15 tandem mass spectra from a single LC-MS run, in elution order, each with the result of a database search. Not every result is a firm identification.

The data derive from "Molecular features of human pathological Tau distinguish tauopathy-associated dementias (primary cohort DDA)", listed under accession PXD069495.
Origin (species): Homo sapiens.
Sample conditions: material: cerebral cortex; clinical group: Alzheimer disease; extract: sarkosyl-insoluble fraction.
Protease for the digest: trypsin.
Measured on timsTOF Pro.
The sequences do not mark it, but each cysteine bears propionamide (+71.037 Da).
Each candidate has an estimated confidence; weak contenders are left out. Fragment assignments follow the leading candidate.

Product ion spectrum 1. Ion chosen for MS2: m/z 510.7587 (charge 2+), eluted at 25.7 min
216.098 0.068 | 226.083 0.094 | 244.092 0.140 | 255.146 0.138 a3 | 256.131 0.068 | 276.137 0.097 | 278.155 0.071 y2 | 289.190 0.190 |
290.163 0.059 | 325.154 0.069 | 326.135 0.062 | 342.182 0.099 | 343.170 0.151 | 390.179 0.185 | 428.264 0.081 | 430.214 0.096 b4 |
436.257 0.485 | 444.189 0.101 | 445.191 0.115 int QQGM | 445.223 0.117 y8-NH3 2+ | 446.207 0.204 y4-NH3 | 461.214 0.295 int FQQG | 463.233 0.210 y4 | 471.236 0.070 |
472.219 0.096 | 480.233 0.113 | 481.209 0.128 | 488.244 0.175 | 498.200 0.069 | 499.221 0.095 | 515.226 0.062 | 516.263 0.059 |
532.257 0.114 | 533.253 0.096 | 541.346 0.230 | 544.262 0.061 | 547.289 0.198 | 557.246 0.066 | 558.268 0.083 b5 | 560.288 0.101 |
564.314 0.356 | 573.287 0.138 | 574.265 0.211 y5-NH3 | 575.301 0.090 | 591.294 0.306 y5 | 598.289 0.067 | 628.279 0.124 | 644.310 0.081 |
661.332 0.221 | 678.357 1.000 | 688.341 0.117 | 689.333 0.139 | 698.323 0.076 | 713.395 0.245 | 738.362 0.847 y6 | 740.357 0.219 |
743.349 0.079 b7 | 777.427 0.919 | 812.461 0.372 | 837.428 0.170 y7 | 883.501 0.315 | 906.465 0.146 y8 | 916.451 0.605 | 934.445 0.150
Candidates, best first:
* NS(-18.01)VFQQGMK	probable
Matched intensity: 26%
Residues whose order the peaks leave open: Q6-G7, M8-K9

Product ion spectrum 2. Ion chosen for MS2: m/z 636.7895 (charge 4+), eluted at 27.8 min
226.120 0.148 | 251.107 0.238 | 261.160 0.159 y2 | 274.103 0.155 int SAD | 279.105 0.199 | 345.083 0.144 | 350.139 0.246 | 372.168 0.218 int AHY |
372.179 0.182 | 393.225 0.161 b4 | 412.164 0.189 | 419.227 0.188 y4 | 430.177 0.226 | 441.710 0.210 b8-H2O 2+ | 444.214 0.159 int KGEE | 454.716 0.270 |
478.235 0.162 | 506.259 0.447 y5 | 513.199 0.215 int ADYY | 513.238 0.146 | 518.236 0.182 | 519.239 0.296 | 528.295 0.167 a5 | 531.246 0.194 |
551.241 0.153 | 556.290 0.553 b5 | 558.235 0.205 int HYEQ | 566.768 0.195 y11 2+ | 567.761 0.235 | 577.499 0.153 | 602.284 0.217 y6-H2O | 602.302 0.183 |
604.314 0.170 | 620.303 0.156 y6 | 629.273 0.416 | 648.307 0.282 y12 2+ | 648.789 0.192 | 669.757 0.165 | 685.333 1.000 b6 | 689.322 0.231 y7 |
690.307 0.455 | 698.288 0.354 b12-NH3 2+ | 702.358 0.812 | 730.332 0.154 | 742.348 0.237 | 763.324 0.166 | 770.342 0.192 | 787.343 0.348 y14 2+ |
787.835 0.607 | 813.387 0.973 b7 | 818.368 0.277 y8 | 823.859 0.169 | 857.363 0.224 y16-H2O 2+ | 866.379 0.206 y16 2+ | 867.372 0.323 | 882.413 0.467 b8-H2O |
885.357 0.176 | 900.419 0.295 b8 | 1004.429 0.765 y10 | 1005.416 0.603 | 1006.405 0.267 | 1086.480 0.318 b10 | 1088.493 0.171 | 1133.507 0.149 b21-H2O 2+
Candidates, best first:
* AIAHYEQSADYYKGEES(-18.01)NSSANK	likely
* AIAHYEQSADYYKGEE(-18.01)SNSSANK	unlikely
* AIAHYEQSADYYKGE(-18.01)ESNSSANK	unlikely

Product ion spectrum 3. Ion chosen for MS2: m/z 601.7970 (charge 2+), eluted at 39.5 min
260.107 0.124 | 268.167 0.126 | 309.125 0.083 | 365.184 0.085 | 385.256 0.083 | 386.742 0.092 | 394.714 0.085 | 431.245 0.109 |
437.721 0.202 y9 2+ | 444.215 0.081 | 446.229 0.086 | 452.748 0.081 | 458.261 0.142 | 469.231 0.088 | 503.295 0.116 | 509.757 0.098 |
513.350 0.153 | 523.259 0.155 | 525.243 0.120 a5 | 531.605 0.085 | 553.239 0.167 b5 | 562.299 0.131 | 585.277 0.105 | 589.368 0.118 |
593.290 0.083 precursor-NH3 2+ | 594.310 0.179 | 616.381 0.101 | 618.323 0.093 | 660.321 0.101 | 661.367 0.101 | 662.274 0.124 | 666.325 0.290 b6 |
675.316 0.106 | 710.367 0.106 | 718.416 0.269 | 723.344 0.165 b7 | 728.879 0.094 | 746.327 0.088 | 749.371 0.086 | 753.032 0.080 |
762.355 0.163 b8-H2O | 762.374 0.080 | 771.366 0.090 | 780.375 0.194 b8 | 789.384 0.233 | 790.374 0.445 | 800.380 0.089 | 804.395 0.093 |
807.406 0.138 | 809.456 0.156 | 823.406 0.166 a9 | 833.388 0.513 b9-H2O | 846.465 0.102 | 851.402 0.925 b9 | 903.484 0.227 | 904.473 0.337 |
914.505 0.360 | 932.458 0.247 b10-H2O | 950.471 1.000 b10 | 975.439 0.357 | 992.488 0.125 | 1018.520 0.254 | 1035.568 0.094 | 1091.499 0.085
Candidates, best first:
* EQASHLGGAVFS	confident
Matched intensity: 38%
Protein match: Beta-synuclein (SNCB, Q16143)
Position in protein: 61-72
Peptide ends: one end was not made by the enzyme
Residues whose order the peaks leave open: E1-A3, S4-H5, F11-S12

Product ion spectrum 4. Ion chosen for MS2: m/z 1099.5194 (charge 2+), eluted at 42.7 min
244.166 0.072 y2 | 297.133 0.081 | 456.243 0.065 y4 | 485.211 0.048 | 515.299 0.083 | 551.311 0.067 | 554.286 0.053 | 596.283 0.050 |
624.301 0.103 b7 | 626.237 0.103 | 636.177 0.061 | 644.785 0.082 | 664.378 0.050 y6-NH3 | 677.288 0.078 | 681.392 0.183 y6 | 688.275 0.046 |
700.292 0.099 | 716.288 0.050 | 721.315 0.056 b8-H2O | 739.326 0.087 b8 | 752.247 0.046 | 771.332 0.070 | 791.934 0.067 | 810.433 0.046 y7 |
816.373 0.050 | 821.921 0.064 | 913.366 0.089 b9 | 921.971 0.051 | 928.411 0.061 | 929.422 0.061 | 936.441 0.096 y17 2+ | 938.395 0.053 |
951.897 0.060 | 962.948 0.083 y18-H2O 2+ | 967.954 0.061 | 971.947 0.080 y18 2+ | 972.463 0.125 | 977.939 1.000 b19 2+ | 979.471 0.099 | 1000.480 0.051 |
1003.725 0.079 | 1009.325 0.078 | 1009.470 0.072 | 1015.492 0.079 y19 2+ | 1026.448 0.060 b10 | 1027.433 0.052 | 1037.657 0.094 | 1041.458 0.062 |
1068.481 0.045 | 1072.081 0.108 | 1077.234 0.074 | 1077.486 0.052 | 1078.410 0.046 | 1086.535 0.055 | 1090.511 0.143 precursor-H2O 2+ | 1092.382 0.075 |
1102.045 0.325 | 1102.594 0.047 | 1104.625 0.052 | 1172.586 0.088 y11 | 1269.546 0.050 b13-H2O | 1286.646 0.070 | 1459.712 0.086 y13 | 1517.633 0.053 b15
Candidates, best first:
* PASAPAEDCISSSTEPKPDPK	confident
Matched intensity: 44%
Protein match: Cytoskeleton-associated protein 5 (CKAP5, Q14008)
Position in protein: 1105-1125
Peptide ends: one end was not made by the enzyme
Residues whose order the peaks leave open: P1-A2, P5-E7, S11-T14, P16-K17, P18-D19, P20-K21

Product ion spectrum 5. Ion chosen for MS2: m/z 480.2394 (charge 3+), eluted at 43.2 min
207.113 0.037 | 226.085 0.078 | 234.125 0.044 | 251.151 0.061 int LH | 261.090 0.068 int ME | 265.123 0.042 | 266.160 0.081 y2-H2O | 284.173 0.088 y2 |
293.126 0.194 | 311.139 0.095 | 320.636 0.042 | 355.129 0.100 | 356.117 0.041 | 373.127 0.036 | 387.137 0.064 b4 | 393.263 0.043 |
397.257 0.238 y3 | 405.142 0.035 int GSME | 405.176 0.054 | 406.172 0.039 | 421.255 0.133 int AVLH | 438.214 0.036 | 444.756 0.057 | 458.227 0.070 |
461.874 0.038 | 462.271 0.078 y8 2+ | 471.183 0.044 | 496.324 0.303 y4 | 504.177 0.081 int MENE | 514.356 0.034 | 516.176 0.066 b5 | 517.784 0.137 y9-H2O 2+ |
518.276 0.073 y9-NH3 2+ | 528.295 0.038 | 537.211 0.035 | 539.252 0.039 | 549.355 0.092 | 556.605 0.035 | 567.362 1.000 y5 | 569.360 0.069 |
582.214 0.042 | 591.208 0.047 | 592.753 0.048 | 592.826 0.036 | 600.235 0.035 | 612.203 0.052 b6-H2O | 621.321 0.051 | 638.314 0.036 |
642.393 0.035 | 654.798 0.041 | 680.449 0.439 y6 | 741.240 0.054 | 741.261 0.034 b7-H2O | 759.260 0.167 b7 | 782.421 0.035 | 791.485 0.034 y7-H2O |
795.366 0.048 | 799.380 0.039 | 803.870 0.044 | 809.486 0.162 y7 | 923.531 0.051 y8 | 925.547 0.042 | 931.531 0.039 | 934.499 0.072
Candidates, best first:
* (-18.01)-EGSMENEIAVLHK	possible

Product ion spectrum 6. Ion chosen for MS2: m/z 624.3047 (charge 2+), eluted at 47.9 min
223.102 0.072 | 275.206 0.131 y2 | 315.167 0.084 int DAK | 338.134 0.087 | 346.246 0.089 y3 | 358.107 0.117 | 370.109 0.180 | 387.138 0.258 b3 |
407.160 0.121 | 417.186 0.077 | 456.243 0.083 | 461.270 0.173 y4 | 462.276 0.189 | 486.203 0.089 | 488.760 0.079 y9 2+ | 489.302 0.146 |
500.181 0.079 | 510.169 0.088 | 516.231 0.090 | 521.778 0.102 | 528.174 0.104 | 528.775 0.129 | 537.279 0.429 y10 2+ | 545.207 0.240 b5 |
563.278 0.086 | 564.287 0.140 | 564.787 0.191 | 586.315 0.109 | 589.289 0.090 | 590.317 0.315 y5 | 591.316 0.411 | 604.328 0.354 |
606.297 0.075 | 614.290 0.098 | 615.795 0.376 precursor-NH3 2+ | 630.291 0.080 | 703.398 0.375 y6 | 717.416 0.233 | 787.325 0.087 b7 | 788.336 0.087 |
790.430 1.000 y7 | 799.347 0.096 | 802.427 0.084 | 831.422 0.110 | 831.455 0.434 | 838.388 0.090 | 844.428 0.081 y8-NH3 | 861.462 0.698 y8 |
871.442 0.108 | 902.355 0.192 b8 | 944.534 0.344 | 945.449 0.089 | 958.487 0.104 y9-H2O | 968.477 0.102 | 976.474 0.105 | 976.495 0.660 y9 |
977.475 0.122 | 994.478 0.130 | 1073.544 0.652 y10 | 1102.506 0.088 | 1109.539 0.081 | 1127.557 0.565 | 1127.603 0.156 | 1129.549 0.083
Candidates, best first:
* CPDASLEDAKK	confident
Matched intensity: 48%
Protein match: Parkinson disease protein 7 (PARK7, Q99497)
Position in protein: 53-63
Peptide ends: one end was not made by the enzyme
Residues whose order the peaks leave open: none

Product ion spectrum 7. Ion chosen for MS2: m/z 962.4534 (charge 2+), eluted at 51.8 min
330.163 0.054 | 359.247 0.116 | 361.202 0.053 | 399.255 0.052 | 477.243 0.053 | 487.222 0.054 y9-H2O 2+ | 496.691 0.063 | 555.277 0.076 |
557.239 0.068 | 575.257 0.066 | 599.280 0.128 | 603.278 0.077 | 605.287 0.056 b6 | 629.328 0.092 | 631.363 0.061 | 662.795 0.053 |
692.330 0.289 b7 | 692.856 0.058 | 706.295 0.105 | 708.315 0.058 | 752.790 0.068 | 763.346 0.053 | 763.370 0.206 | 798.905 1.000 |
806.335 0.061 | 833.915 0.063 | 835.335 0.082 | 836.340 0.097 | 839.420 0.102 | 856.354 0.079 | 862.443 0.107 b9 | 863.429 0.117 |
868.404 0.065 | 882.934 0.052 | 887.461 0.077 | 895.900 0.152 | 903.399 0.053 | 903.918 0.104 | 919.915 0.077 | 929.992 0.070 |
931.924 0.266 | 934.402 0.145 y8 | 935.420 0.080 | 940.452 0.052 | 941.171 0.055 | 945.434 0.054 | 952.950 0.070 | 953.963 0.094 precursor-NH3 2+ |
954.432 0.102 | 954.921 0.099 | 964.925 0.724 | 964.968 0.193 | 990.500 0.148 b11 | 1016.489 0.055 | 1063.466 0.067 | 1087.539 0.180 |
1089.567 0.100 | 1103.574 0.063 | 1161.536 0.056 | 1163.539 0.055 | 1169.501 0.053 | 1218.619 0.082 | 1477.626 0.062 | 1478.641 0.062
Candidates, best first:
* AFGLESSGIAGTTSDEPER	unlikely
* MPYIDESPTMSPQLSAR at M+1	unlikely

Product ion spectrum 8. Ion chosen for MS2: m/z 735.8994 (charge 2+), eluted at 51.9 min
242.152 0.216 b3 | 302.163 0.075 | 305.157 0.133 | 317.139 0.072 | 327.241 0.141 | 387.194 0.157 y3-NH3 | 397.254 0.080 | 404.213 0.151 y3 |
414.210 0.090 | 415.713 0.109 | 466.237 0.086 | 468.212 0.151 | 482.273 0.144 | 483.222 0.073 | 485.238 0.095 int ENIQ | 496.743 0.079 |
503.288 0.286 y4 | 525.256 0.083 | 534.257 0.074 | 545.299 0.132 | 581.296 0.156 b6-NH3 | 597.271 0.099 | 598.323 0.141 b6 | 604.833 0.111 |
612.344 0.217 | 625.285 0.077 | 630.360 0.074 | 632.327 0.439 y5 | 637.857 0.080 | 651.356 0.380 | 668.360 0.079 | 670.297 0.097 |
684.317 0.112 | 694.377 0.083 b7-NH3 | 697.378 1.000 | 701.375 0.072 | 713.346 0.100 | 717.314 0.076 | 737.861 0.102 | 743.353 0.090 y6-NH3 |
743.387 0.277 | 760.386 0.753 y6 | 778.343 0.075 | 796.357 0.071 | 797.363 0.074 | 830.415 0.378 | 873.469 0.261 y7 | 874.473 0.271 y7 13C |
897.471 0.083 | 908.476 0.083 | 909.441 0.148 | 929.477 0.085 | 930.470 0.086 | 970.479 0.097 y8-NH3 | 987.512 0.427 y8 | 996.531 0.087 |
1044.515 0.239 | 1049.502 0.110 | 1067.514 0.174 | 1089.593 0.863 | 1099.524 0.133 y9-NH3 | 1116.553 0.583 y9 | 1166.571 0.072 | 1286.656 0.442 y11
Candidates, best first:
* AIGIENIQEVQEK	confident
Matched intensity: 40%
Protein match: Rap1 GTPase-activating protein 1 (RAP1GAP, P47736)
Position in protein: 500-512
Peptide ends: one end was not made by the enzyme
Residues whose order the peaks leave open: A1-I2, Q11-K13

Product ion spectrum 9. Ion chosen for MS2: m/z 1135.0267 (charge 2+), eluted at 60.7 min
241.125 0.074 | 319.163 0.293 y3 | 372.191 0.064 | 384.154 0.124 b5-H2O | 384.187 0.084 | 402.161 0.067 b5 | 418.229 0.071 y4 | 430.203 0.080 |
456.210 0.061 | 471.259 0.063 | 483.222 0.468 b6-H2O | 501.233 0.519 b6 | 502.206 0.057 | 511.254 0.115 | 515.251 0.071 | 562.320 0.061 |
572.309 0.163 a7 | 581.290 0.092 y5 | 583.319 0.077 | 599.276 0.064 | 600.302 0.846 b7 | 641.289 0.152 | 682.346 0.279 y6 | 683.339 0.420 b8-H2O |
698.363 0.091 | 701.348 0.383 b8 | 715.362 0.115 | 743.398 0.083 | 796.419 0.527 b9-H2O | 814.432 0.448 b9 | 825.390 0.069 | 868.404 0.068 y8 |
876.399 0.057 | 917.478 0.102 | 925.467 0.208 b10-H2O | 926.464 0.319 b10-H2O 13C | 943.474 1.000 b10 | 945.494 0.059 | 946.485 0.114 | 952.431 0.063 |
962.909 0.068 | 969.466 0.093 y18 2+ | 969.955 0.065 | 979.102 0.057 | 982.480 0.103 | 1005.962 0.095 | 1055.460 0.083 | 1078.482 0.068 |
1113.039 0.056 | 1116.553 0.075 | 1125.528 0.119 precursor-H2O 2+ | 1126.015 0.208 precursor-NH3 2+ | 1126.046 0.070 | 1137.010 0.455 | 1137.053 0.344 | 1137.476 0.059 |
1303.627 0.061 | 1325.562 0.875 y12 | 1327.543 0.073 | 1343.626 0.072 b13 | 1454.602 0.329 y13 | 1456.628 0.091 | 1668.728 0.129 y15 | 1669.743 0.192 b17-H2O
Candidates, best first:
* GGSEAVVTLEPCEGADTYVN(+0.98)GK at M+1	possible

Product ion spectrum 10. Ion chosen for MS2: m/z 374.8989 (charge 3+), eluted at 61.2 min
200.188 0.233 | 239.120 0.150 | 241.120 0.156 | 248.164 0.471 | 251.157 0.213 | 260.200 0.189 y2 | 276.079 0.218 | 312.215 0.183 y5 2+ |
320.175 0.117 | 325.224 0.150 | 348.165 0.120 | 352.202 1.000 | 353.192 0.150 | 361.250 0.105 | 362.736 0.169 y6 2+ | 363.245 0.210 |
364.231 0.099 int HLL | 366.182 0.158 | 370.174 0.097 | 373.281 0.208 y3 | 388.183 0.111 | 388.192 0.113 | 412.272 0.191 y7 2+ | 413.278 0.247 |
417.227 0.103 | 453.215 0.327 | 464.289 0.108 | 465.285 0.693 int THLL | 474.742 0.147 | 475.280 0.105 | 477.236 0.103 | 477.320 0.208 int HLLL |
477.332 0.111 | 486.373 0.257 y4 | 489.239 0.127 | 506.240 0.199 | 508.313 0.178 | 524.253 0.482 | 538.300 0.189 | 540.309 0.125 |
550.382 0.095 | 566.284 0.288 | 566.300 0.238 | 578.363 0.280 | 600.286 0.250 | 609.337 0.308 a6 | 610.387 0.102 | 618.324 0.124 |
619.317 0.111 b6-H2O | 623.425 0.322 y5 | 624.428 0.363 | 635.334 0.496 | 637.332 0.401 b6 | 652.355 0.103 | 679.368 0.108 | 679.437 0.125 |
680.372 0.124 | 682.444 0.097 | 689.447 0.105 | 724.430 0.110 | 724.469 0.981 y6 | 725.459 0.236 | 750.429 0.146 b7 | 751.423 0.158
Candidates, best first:
* LADVTHLLLK	confident
Matched intensity: 31%
Protein match: Protein zyg-11 homolog B (ZYG11B, Q9C0D3)
Position in protein: 404-413
Peptide ends: one end was not made by the enzyme
Residues whose order the peaks leave open: L1-D3, L9-K10

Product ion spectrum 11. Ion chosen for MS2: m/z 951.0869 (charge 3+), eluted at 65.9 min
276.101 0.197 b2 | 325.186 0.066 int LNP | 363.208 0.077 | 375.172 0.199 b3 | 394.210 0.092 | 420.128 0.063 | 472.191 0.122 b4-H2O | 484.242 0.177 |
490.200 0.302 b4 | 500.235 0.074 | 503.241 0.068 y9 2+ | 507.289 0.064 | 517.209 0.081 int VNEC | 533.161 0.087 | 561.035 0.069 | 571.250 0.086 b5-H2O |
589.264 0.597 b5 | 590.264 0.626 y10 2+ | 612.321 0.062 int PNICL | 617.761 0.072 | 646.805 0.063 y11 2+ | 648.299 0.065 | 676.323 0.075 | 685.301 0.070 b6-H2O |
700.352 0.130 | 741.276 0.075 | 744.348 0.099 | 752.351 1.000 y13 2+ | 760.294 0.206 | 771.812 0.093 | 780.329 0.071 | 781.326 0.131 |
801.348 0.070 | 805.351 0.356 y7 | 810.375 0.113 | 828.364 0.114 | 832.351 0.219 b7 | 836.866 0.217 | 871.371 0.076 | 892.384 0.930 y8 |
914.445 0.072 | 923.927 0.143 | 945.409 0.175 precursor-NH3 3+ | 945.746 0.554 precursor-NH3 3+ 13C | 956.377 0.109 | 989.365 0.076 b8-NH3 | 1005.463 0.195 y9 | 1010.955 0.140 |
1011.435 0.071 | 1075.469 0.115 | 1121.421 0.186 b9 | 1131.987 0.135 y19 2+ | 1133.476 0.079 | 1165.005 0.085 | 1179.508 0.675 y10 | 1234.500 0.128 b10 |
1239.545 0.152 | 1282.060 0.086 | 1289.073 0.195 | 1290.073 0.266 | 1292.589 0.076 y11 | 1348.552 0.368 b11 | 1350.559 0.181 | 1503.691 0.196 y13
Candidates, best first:
* TCVDVNECDLNPNICLSGT(-18.01)CENTK	unlikely
* TCVDVNECDLNPNICLSGTCENT(-18.01)K	unlikely
* TCVDVNECDLNPNICLSGTCE(-18.01)NTK	unlikely
Protein match: Fibrillin-1 (FBN1, P35555)
Position in protein: 1277-1300

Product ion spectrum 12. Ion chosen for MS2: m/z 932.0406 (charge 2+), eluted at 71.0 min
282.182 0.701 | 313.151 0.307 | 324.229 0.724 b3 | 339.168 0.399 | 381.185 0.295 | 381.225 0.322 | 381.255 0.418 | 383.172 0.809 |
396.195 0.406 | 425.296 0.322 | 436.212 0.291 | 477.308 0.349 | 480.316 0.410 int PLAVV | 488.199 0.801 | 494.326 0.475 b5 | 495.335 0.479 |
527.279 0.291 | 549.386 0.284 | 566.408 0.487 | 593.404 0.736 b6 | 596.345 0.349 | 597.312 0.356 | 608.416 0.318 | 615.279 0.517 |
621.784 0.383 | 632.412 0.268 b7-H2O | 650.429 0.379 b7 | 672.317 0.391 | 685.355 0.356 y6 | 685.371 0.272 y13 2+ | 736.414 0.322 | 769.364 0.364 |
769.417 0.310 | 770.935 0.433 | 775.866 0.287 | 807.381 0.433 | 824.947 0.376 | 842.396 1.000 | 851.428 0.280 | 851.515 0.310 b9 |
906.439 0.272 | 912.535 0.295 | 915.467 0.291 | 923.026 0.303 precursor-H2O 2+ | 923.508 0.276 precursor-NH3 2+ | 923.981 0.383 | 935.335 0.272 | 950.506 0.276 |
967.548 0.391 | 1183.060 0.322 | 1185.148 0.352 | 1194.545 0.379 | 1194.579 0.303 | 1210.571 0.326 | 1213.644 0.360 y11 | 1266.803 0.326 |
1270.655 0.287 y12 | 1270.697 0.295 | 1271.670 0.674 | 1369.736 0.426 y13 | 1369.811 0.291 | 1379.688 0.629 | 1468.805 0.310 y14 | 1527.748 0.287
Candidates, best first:
* LPLAVVGSNTIIEVN(-17.03)GKR	unlikely

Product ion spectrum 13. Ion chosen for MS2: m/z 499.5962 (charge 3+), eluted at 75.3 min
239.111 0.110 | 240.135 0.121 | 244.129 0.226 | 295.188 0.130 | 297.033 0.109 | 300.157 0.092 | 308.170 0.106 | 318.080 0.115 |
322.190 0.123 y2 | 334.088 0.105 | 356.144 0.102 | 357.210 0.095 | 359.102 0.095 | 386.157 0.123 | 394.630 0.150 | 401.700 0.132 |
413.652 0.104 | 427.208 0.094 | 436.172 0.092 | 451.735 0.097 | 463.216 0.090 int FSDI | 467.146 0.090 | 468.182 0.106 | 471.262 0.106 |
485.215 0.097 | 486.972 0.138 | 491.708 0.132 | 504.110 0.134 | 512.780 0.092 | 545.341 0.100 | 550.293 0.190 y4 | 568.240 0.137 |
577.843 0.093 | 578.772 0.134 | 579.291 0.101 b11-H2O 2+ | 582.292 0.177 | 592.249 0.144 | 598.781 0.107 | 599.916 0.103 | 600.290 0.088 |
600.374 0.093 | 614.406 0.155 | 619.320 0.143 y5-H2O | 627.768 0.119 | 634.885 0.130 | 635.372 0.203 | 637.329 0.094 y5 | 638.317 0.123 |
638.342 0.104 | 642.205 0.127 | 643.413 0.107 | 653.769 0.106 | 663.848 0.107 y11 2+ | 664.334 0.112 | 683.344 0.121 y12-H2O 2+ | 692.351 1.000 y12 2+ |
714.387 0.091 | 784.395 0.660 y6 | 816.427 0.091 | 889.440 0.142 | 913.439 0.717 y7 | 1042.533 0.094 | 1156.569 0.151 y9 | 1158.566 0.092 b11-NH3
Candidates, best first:
* IGGLDKEFSDIFR	confident
Matched intensity: 38%
Protein match: Vesicle-fusing ATPase (NSF, P46459)
Position in protein: 220-232
Peptide ends: one end was not made by the enzyme
Residues whose order the peaks leave open: G3-L4, D5-K6, D10-I11, F12-R13

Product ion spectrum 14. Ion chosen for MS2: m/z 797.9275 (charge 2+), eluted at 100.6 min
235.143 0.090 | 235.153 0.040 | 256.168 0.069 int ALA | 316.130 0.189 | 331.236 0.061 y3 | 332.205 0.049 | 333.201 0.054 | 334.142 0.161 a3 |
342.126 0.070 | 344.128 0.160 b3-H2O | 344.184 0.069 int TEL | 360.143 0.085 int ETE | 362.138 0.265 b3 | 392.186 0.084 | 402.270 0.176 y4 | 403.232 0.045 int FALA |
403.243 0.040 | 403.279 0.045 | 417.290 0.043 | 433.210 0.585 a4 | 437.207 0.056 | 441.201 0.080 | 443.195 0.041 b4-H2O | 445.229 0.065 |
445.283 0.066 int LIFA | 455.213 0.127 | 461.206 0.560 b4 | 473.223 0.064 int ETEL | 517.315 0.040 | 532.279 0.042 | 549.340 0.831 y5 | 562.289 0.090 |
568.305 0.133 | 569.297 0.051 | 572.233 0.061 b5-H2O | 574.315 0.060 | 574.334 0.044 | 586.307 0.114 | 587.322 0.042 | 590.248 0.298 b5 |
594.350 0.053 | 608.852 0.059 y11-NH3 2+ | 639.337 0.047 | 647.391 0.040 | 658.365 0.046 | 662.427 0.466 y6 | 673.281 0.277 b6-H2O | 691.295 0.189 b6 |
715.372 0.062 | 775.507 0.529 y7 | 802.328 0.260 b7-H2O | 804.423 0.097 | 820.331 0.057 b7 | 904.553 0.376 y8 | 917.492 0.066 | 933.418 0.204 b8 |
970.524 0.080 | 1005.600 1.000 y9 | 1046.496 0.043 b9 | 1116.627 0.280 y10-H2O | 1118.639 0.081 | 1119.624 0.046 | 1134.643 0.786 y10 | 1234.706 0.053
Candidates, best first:
* (-18.01)-ESYVETELIFALAK	likely

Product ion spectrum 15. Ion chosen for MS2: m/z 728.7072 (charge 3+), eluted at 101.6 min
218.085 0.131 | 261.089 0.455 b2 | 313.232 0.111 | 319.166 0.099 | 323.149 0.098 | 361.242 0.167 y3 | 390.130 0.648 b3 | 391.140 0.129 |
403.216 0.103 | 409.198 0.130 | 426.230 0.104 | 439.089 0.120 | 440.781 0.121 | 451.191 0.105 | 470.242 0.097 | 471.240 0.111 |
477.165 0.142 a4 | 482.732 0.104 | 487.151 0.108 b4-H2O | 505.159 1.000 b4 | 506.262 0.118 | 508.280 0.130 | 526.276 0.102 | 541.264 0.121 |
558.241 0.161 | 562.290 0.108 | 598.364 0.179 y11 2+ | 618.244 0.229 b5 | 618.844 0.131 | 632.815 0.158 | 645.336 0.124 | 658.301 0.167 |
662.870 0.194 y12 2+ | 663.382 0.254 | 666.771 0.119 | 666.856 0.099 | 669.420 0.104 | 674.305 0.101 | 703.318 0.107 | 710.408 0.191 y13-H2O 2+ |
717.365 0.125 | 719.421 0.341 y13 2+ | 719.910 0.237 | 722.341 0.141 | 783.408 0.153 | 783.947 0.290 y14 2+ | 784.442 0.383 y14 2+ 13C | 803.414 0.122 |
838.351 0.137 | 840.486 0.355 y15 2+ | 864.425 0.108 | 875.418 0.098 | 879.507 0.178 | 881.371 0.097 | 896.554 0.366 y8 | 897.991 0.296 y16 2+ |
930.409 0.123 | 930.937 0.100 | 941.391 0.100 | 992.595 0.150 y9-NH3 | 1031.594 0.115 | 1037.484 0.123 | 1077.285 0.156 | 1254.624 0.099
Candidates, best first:
* YN(-17.03)EDLELEDAIHTAILTLK	likely